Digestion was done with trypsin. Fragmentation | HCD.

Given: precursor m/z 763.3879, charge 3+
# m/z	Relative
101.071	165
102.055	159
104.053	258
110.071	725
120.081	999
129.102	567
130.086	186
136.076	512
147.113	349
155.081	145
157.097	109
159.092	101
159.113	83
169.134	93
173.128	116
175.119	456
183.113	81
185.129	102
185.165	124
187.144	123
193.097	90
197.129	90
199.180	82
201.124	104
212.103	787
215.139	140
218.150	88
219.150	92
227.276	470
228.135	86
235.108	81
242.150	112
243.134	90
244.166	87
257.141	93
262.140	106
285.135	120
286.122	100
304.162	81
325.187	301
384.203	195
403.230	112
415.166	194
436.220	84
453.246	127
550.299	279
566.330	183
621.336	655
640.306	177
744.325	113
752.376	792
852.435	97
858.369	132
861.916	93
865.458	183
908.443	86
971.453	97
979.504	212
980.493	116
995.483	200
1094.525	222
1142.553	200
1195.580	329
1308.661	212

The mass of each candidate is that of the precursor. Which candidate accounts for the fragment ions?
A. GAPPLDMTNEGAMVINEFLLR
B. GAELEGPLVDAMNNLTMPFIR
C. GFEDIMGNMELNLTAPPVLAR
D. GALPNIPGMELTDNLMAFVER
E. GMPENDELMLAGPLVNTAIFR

The answer is D. Matched b and y ions by option: 1 for A, 1 for B, 1 for C, 16 for D and 3 for E.

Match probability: 99%
Labelled peaks:
a2: 101.07
imm E: 102.06
imm M: 104.05
imm F: 120.08
int(PG): 155.08
y1: 175.12
int(AL): 185.13
int(LT-28): 187.14
int(LT-18): 197.13
int(PN): 212.10
int(LT): 215.14
int(NI): 228.14
b3: 242.15
int(EL): 243.13
int(PGM): 286.12
y2: 304.16
int(LPN): 325.19
y3: 403.23
int(PGME): 415.17
b5-17: 436.22
b5: 453.25
y4: 550.30
b6: 566.33
y5: 621.34
y6: 752.38
y15(2+): 861.92
y7: 865.46
y8: 979.50
b10: 980.49
y9: 1094.53
y10: 1195.58
y11: 1308.66